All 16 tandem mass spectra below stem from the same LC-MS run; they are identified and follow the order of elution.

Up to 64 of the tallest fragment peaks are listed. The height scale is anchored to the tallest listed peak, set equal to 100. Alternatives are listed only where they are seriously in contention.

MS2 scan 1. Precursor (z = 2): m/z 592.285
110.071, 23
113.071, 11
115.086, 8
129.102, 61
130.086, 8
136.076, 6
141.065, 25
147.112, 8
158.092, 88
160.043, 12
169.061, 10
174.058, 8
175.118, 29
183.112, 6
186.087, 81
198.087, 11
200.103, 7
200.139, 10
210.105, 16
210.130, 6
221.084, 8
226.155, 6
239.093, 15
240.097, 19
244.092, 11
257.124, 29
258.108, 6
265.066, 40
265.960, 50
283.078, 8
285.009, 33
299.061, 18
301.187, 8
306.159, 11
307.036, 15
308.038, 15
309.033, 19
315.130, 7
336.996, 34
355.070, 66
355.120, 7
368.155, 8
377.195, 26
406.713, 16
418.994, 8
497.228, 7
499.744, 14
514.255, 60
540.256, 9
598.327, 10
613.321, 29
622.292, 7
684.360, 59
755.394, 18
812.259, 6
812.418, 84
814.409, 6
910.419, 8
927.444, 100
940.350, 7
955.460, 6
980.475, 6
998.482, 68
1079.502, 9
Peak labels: {"y9": 927.444, "a2": 158.092, "y8": 812.418, "b2": 186.087, "y10": 998.482, "y4": 514.255, "y6": 684.360, "b3": 257.124, "y1": 175.118, "y5": 613.321, "y3": 377.195, "H immonium": 110.071, "b3-NH3": 240.097, "y7": 755.394, "y8++": 406.713, "y10++": 499.744, "int ADG": 244.092, "y2": 306.159, "b2-NH3": 169.061, "y9-NH3": 910.419, "int AADG": 315.130, "b4-NH3": 355.120, "y4-NH3": 497.228, "int GAA": 200.103, "y10-H2O": 980.475, "int AAD": 258.108}
Rank 1: NAADGAAVHAMR
Posterior probability: 0.99
Explained intensity: 58% | Measured neutral mass: 1182.555 Da

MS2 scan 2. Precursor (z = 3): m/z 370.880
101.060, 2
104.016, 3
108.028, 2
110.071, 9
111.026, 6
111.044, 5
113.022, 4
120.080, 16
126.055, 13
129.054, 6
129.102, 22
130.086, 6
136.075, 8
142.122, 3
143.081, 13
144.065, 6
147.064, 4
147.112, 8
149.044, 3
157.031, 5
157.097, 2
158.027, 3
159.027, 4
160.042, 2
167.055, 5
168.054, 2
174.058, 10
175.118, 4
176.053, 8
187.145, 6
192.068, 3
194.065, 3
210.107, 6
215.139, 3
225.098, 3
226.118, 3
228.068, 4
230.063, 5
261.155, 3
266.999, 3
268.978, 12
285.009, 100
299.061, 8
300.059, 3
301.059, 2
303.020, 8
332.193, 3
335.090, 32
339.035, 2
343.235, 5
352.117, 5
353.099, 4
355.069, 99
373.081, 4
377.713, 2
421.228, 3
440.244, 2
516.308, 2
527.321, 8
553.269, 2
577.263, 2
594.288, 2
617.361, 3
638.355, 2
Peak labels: {"y1-H2O": 129.102, "H immonium": 110.071, "y1": 147.112, "y1-NH3": 130.086, "y8++": 421.228, "y2": 261.155, "y6": 617.361, "y3": 332.193, "y5": 516.308, "y7++": 377.713}
Rank 1: LGVSHTAIANK
Posterior probability: 0.90
Explained intensity: 11% | Measured neutral mass: 1109.618 Da

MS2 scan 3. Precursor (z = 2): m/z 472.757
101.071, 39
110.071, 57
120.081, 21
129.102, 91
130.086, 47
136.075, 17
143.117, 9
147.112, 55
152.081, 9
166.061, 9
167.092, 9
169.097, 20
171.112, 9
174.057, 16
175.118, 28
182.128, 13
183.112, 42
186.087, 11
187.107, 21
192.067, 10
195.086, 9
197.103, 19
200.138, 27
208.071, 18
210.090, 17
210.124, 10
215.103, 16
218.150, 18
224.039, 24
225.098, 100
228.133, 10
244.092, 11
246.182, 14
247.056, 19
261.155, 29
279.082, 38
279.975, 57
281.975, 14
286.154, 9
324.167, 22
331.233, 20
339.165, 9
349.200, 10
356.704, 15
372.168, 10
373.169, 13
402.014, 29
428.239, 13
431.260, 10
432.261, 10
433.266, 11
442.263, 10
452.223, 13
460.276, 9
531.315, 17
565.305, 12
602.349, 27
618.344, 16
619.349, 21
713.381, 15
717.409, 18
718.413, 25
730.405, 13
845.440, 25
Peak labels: {"y1-H2O": 129.102, "y1": 147.112, "y1-NH3": 130.086, "Q immonium": 101.071, "y6": 602.349, "y2-H2O": 200.138, "y8": 845.440, "a2": 187.107, "y3": 331.233, "y2": 218.150, "y5": 531.315, "b2": 215.103, "y7-H2O++": 356.704, "y7-NH3": 713.381, "y7": 730.405, "y4-H2O": 442.263, "y4": 460.276}
Rank 1: VDQAAELAK
Posterior probability: 0.99
Explained intensity: 34% | Measured neutral mass: 943.499 Da

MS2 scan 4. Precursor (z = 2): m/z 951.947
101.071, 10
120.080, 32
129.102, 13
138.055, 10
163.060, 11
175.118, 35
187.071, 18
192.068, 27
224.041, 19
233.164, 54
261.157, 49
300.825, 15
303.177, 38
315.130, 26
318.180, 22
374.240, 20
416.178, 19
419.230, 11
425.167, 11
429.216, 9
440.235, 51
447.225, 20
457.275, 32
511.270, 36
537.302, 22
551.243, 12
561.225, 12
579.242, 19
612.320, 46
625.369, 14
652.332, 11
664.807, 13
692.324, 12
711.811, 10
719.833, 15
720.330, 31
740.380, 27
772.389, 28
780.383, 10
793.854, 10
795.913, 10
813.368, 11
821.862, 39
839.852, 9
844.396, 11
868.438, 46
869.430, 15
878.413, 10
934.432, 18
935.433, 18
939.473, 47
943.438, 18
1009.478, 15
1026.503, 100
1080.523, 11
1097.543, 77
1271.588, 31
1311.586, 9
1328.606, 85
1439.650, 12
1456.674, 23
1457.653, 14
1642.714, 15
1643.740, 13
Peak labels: {"y9": 1026.503, "y12": 1328.606, "y10": 1097.543, "a2": 233.164, "y3": 440.235, "b2": 261.157, "y8": 939.473, "y5": 612.320, "y7": 868.438, "y15++": 821.862, "y2": 303.177, "y4": 511.270, "y1": 175.118, "F immonium": 120.080, "y11": 1271.588, "y13-NH3++": 720.330, "y6": 740.380, "int GEQ": 315.130, "y13": 1456.674, "b3": 318.180, "b4": 447.225, "prec-NH3++": 943.438, "int GE": 187.071, "y15": 1642.714, "y13-H2O++": 719.833, "y9-NH3": 1009.478, "y12++": 664.807, "y13-NH3": 1439.650, "a4": 419.230, "y10-NH3": 1080.523, "Q immonium": 101.071, "y16++": 878.413, "y12-NH3": 1311.586, "b4-H2O": 429.216}
Rank 1: FLGEQGC[+71.0371]ASAQQTAHQR
Posterior probability: 0.90
Measured neutral mass: 1901.879 Da

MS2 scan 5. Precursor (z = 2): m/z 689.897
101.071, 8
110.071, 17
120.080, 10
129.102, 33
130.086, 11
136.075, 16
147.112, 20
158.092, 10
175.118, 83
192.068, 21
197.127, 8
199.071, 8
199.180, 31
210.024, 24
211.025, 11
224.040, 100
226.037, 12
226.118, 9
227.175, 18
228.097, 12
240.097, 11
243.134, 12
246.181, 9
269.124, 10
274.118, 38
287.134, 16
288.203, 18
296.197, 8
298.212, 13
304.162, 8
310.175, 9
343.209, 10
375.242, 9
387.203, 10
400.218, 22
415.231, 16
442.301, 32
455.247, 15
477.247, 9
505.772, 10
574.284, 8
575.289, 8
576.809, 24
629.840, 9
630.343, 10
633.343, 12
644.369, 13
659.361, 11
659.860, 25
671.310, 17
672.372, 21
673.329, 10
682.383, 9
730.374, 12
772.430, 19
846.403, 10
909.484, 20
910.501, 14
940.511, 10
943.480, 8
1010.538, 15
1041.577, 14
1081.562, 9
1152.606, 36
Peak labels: {"y1": 175.118, "y10": 1152.606, "a2": 199.180, "y10++": 576.809, "y3-NH3": 400.218, "y7": 909.484, "y6": 772.430, "b2": 227.175, "y2": 288.203, "H immonium": 110.071, "y7++": 455.247, "y8": 1010.538, "b3": 298.212, "y5": 644.369, "y11++": 633.343, "y1-NH3": 158.092, "y8++": 505.772, "y9": 1081.562, "Q immonium": 101.071}
Rank 1: IIAATHQNLELR
Posterior probability: 0.99
Explained intensity: 36% | Measured neutral mass: 1377.779 Da

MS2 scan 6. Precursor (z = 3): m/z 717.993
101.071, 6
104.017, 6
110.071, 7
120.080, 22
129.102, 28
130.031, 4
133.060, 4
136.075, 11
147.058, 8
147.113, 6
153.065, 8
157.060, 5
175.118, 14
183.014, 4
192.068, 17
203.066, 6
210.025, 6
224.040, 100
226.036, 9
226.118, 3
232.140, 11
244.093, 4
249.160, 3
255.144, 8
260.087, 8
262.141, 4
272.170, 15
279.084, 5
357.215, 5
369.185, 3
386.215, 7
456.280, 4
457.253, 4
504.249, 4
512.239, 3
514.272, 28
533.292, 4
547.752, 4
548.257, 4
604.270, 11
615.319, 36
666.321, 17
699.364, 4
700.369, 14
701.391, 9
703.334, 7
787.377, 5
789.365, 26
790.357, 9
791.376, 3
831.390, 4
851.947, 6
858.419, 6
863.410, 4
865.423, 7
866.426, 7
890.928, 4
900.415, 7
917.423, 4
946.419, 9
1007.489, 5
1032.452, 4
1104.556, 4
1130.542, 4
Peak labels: {"y6": 615.319, "y5": 514.272, "y7": 789.365, "F immonium": 120.080, "y2": 272.170, "y1": 175.118, "y2-NH3": 255.144, "y3": 386.215, "Q immonium": 101.071, "b8": 858.419, "int DKL": 357.215, "b7": 787.377, "y9": 1032.452, "y8": 917.423, "b4": 456.280, "y4": 457.253, "y3-NH3": 369.185}
Rank 1: VDKLSEDAFDDQC[+71.0371]TGANPR
Posterior probability: 0.90
Measured neutral mass: 2150.957 Da

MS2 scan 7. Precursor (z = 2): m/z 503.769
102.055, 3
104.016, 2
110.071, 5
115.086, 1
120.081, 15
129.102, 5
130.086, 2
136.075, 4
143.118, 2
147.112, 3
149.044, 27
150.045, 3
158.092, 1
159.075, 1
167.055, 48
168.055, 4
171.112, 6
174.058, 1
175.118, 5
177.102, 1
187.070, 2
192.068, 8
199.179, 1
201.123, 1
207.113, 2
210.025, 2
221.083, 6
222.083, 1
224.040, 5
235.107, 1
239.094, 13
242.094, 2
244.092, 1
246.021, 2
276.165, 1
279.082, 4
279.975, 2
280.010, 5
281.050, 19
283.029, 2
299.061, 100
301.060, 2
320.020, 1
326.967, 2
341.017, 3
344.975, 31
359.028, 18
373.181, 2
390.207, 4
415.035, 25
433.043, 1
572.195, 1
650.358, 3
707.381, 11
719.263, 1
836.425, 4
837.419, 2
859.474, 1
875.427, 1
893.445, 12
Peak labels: {"F immonium": 120.081, "y8": 893.445, "y6": 707.381, "b2": 171.112, "y1": 175.118, "y3": 390.207, "y7": 836.425, "E immonium": 102.055, "y5": 650.358, "a2": 143.118, "y3-NH3": 373.181, "y1-NH3": 158.092, "y2": 276.165, "y8-H2O": 875.427}
Rank 1: LGEGFLNTR
Posterior probability: 0.90
Explained intensity: 16% | Measured neutral mass: 1005.523 Da

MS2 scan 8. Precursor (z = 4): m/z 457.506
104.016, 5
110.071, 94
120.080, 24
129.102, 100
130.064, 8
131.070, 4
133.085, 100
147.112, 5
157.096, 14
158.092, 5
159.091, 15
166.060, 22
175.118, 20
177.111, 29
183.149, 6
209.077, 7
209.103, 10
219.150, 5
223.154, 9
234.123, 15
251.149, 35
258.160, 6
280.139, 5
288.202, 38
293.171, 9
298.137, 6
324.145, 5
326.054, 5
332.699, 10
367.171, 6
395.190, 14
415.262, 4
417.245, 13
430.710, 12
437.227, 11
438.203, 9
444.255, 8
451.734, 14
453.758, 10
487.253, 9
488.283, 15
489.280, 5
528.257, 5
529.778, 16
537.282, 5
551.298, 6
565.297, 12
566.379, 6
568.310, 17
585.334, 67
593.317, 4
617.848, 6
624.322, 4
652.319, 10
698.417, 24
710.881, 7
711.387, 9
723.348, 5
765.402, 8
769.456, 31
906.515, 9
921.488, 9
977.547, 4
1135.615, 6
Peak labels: {"a2": 129.102, "H immonium": 110.071, "y5": 585.334, "y2": 288.202, "int IH": 251.149, "y7": 769.456, "y6": 698.417, "y1": 175.118, "y11++": 568.310, "b10++": 529.778, "W immonium": 159.091, "y4": 488.283, "b2": 157.096, "y3": 417.245, "b11++": 565.297, "int IHW": 437.227, "int AH": 209.103, "y8++": 453.758, "b9": 921.488, "y13++ isotope": 711.387, "y5++": 293.171, "int IH-CO": 223.154, "y8": 906.515, "y13++": 710.881, "y12++": 617.848, "y11": 1135.615, "int PAE": 298.137, "int SAAH": 367.171, "y1-NH3": 158.092, "int AAH": 280.139, "y9++": 489.280, "int HW": 324.145, "b5": 593.317, "y9": 977.547}
Rank 1: GVIHWVSAAHALPAEIR
Posterior probability: 0.99
Explained intensity: 64% | Measured neutral mass: 1825.995 Da

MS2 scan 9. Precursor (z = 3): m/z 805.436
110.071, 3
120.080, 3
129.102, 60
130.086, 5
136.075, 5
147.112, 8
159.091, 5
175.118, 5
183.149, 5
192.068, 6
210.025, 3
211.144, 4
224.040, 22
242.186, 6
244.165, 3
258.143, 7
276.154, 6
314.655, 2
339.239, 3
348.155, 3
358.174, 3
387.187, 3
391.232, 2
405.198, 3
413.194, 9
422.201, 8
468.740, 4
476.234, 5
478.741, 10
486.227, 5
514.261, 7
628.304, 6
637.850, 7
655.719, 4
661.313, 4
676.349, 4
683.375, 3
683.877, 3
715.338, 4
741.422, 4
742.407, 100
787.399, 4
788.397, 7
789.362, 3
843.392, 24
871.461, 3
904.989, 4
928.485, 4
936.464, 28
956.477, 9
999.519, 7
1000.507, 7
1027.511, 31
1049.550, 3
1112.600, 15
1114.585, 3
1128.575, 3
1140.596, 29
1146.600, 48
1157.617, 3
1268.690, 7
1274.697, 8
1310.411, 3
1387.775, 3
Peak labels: {"y1-H2O": 129.102, "y10": 1146.600, "b10": 1027.511, "b11": 1140.596, "y8": 936.464, "b8": 843.392, "a11": 1112.600, "b9++": 478.741, "b8-H2O++": 413.194, "b9": 956.477, "y11": 1274.697, "b8++": 422.201, "y1": 147.112, "y2-H2O": 258.143, "a10": 999.519, "b12": 1268.690, "b10++": 514.261, "y11++": 637.850, "y2": 276.154, "b6": 628.304, "int IK": 242.186, "int PL-CO": 183.149, "Y immonium": 136.075, "y1-NH3": 130.086, "b4": 486.227, "y4": 476.234, "a9": 928.485, "y6": 676.349, "y8++": 468.740, "int PYSLAE": 661.313, "int PL": 211.144, "b7": 715.338, "y9": 1049.550, "b2-NH3++": 120.080, "int IKP": 339.239, "y3": 405.198, "int PYS": 348.155, "b7++": 358.174, "y12": 1387.775, "b13++ isotope": 683.877, "b13++": 683.375, "y3-H2O": 387.187, "b6++": 314.655}
Rank 1: VRDDAASQLAIKPLPYSLAEEK
Posterior probability: 0.99
Explained intensity: 68% | Measured neutral mass: 2413.286 Da

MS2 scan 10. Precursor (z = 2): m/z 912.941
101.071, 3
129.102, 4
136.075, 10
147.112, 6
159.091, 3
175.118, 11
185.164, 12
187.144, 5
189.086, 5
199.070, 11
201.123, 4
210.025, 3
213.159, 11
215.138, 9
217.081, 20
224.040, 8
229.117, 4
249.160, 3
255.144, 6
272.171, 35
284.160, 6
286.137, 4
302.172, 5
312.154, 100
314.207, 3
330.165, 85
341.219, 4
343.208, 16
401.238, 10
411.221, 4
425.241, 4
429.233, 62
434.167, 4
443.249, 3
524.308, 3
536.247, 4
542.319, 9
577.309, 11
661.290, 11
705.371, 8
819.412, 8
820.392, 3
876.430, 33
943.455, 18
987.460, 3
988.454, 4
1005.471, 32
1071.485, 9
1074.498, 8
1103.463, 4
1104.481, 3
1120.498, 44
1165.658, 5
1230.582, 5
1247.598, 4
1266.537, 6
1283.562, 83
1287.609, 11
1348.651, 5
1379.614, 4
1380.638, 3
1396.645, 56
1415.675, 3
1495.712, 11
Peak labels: {"b3-H2O": 312.154, "b3": 330.165, "y11": 1283.562, "b4": 429.233, "y12": 1396.645, "y2": 272.171, "y8": 876.430, "y9": 1005.471, "b2": 217.081, "y3": 343.208, "int LV-CO": 185.164, "y1": 175.118, "int LV": 213.159, "y5": 577.309, "b2-H2O": 199.070, "y13": 1495.712, "Y immonium": 136.075, "a4": 401.238, "int TL": 215.138, "b5": 542.319, "y7": 819.412, "y2-NH3": 255.144, "y11-NH3": 1266.537, "int TL-CO": 187.144, "a3": 302.172, "a2": 189.086, "b9-H2O": 988.454, "b4-H2O": 411.221, "y12-NH3": 1379.614, "y10-NH3": 1103.463, "y9-H2O": 987.460, "Q immonium": 101.071, "int TLV": 314.207, "b5-H2O": 524.308}
Rank 1: DTLVIYDEGNQFSAPR
Posterior probability: 0.99
Explained intensity: 77% | Measured neutral mass: 1823.867 Da

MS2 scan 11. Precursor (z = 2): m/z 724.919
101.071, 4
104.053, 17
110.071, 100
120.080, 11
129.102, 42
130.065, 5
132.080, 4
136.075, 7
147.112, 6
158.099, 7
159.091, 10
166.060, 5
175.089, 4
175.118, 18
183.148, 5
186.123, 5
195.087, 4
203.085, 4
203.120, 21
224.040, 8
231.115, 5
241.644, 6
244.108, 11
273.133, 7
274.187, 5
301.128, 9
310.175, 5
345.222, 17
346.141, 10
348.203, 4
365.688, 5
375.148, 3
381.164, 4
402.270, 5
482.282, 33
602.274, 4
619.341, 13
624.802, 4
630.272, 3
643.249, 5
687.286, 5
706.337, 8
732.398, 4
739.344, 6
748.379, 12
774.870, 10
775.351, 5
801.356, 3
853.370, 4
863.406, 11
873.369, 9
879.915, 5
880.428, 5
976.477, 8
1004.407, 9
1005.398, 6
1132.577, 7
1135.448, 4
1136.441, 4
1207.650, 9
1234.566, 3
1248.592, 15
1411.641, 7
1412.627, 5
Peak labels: {"y1-H2O": 129.102, "F immonium": 120.080, "y11": 1207.650, "y1": 147.112, "y4": 402.270}
Rank 1: LKSETFILDLAAK
Posterior probability: 0.90
Explained intensity: 12% | Measured neutral mass: 1447.823 Da
Looks chimeric with: MVDFHGWMMPLHYGSQIDEHHAVR (4+), giving y1 175.118, b2 231.115, y2 274.187, y3 345.222, b3 346.141, y4 482.282, y5 619.341, b5 630.272, y7 863.406, b7 873.369, b8 1004.407, b9 1135.448

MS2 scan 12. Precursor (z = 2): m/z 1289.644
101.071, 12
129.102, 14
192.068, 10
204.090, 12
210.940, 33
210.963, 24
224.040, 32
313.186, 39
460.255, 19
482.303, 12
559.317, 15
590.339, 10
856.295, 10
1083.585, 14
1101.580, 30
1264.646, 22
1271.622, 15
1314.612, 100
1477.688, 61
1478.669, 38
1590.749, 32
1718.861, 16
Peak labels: {"y12": 1314.612, "y13": 1477.688, "b3": 313.186, "y14": 1590.749, "b10": 1101.580, "b11": 1264.646, "b4": 460.255, "y15": 1718.861, "b5": 559.317, "b10-H2O": 1083.585, "y4": 482.303, "Q immonium": 101.071}
Rank 1: ALQFVDADKLYPSTNC[+71.0371]GMAPLPR
Posterior probability: 0.90
Measured neutral mass: 2577.273 Da

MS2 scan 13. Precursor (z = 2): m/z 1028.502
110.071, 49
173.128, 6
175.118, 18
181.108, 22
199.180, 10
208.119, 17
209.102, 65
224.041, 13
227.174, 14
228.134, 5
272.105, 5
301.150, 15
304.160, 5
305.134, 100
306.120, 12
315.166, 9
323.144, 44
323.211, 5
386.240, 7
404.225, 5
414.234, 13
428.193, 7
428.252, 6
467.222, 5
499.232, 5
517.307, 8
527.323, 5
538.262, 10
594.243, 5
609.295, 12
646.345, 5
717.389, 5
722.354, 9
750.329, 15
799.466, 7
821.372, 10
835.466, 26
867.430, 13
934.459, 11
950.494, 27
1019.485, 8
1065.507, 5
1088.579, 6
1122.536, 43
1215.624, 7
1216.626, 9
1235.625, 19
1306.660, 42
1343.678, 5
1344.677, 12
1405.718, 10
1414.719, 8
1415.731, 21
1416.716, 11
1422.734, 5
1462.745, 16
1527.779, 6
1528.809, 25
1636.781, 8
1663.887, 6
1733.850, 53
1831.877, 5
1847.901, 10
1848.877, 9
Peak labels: {"b3-H2O": 305.134, "b2": 209.102, "y16": 1733.850, "H immonium": 110.071, "b3": 323.144, "y10": 1122.536, "y12": 1306.660, "y8": 950.494, "y7": 835.466, "a2": 181.108, "y11": 1235.625, "y1": 175.118, "y14": 1462.745, "b7": 750.329, "int IL": 227.174, "y16++": 867.430, "y5": 609.295, "b3-NH3": 306.120, "b9": 934.459, "y17": 1847.901, "int IL-CO": 199.180, "y4": 538.262, "b8": 821.372, "y13": 1405.718, "prec-H2O++": 1019.485, "y15": 1636.781, "int PC[+71.0371]GV": 428.193, "y9": 1065.507, "int PC[+71.0371]GVA": 499.232, "y3": 467.222, "int PC[+71.0371]": 272.105, "b5": 594.243, "int GVA": 228.134, "y2": 304.160}
Rank 1: HANPC[+71.0371]GVAIGDDILAAYER
Posterior probability: 0.90
Measured neutral mass: 2054.989 Da

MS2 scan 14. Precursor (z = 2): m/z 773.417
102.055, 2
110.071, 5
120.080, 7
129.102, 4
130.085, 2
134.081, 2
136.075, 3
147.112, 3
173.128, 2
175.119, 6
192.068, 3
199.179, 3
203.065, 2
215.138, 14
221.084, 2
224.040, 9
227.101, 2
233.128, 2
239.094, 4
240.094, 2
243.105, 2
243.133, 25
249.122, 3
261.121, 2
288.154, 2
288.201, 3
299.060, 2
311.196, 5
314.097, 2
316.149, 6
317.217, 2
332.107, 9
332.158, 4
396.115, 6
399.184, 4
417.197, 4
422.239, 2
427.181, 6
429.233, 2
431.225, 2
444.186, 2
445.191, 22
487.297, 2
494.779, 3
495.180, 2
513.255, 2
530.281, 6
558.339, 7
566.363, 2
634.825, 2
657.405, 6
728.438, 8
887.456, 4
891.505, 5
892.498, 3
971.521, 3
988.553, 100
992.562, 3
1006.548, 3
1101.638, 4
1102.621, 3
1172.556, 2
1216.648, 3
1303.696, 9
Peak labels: {"y9": 988.553, "b2": 243.133, "b4": 445.191, "a2": 215.138, "int ESD": 332.107, "y12": 1303.696, "y7": 728.438, "y5": 558.339, "y1": 175.119, "y6": 657.405, "b4-H2O": 427.181, "int SDI": 316.149, "y8": 891.505, "a4": 417.197, "y10": 1101.638, "int PYA": 332.158, "y9-NH3": 971.521, "Y immonium": 136.075, "y9++": 494.779, "y2": 288.201, "int ESD-H2O": 314.097, "int PY": 261.121, "int SD": 203.065, "y4": 487.297, "int PYAV": 431.225, "E immonium": 102.055, "int PY-CO": 233.128}
Rank 1: IESDIPYAVAQALR
Posterior probability: 0.99
Explained intensity: 70% | Measured neutral mass: 1544.819 Da

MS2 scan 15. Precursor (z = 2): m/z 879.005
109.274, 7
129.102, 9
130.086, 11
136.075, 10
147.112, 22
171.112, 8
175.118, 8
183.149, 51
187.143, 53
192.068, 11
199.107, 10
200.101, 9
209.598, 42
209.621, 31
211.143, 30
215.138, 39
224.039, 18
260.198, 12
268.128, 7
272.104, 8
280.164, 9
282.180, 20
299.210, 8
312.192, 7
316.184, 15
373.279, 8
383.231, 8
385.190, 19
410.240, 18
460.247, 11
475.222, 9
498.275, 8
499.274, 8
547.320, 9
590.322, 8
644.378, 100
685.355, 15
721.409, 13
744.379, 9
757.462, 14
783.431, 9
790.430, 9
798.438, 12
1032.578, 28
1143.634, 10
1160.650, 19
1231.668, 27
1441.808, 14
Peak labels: {"y5": 644.378, "a2": 187.143, "int PI-CO": 183.149, "b2": 215.138, "int PI": 211.143, "y8": 1032.578, "y10": 1231.668, "y1": 147.112, "int PIA": 282.180, "int IPC[+71.0371]": 385.190, "y9": 1160.650, "int PIAQ": 410.240, "b3": 316.184, "y6": 757.462, "y12": 1441.808, "y12++": 721.409, "y2": 260.198, "y1-NH3": 130.086, "y9-NH3": 1143.634, "int TP": 199.107, "y1-H2O": 129.102, "y4": 547.320, "int AQ": 200.101, "y3": 373.279, "int TP-CO": 171.112, "int PC[+71.0371]": 272.104, "int IPC[+71.0371]L": 498.275, "int ITP": 312.192}
Rank 1: TITPIAQFQIPC[+71.0371]LIK
Posterior probability: 0.90
Measured neutral mass: 1755.995 Da

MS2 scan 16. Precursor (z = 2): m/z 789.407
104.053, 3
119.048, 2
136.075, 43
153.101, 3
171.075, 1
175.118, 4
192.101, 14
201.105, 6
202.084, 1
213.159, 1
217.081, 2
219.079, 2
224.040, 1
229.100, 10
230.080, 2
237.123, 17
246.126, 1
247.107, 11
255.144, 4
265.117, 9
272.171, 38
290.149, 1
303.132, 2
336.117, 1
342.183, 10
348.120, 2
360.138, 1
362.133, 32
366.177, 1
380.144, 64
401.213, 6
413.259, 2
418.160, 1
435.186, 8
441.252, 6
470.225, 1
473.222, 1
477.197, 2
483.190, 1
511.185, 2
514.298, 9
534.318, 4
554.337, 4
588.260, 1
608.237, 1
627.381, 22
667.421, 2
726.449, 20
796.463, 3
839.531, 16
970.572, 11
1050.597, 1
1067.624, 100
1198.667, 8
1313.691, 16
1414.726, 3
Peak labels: {"y9": 1067.624, "b3": 380.144, "Y immonium": 136.075, "y2": 272.171, "b3-H2O": 362.133, "y5": 627.381, "y6": 726.449, "a2": 237.123, "y11": 1313.691, "y7": 839.531, "y8": 970.572, "b2-H2O": 247.107, "int MP": 229.100, "int PML": 342.183, "b2": 265.117, "y4": 514.298, "y10": 1198.667, "int PMLV": 441.252, "int MP-CO": 201.105, "y3": 401.213, "y2-NH3": 255.144, "y9++": 534.318, "y1": 175.118, "int PMLVL": 554.337, "M immonium": 104.053, "int PMLVLL": 667.421, "int TD": 217.081, "int TDM": 348.120, "b4": 511.185, "b5": 608.237, "a4": 483.190, "int LV": 213.159, "y9-NH3": 1050.597, "int MPM": 360.138, "int MPML": 473.222}
Rank 1: YTDMPMLVLLEPR
Posterior probability: 0.99
Explained intensity: 90% | Measured neutral mass: 1576.799 Da

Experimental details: Protease for the digest: trypsin. MS used: Q Exactive HF.